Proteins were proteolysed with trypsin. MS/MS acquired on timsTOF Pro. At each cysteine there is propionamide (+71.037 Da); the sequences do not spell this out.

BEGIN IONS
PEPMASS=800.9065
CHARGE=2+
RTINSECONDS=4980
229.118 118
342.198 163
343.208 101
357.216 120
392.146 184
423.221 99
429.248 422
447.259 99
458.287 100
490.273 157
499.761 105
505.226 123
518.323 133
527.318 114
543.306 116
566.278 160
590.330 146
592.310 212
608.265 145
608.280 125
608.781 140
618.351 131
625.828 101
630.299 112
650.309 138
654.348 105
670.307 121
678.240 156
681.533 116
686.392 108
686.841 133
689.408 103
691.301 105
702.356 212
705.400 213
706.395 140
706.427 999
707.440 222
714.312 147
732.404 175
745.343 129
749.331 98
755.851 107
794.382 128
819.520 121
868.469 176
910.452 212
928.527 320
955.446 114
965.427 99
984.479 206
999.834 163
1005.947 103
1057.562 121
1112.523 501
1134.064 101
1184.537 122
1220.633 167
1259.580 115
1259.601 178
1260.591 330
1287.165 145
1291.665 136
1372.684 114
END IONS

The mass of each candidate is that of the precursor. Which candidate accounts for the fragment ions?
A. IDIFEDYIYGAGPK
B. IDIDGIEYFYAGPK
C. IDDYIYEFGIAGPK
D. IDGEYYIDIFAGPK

Best fit: A

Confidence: 0.99
Fragment annotation:
ion	m/z
y10	1112.523
y5	429.248
y7	705.400
y6	592.310
int FED	392.146
y11	1259.601
y8	868.469
b3	342.198
y12++	686.841
b2	229.118
y12	1372.684
y11++	630.299